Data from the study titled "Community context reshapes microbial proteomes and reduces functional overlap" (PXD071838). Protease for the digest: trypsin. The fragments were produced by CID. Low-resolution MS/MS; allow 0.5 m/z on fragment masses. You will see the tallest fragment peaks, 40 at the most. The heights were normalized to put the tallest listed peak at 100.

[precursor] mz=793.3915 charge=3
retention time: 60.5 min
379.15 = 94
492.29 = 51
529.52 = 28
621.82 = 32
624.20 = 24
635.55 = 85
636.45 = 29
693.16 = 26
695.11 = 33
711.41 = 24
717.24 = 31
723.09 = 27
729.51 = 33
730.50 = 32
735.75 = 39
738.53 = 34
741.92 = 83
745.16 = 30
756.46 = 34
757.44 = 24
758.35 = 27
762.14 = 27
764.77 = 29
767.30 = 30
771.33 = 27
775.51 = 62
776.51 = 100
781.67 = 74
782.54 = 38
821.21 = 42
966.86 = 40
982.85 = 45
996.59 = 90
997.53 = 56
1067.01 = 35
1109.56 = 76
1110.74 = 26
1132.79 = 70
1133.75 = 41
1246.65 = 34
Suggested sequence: LVRDDVFTSVHIEEYEAEAR (prob. 90%)
Modified residues: none
Formula: C104H160N28O36
Precursor error: -1.0 ppm
Intensity explained: 45%
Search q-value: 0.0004
From protein: DNA-directed RNA polymerase subunit beta (rpoB, A0A1M5ZRY5)
Species: Butyrivibrio fibrisolvens
Neutral mass: 2377.153 Da
Stretches of unproven order: L1-V2, R3-F7, S9-V10, Y15-E18
What each peak is: 624.20 [y10++] | 635.55 [b11++] | 717.24 [y12++] | 723.09 [y18+++] | 735.75 [b19+++] | 738.53 [y6+] | 756.46 [b13++] | 758.35 [y13-H2O++] | 767.30 [y13++] | 821.21 [b14++] | 996.59 [y8+] | 997.53 [y8+ isotope] | 1067.01 [b18++] | 1109.56 [y9+] | 1110.74 [y9+ isotope] | 1132.79 [b10+] | 1133.75 [b10+ isotope] | 1246.65 [y10+]